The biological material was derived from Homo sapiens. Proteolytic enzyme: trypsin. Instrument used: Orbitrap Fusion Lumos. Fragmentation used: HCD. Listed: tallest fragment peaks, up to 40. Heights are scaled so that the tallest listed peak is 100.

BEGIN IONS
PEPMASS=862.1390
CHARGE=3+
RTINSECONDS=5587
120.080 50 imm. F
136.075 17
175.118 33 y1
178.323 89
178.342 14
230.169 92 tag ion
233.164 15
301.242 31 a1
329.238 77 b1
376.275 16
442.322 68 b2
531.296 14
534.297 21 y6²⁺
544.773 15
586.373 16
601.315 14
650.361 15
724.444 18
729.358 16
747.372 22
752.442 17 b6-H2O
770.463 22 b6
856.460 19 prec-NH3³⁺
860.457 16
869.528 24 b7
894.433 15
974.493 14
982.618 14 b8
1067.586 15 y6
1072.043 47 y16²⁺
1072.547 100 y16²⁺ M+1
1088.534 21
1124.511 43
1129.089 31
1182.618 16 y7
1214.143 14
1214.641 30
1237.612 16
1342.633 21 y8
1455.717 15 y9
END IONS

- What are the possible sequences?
  - [TMT6plex]-VLPGSSVLFLC[Carbamidomethyl]DMQEK[TMT6plex]FR [99%]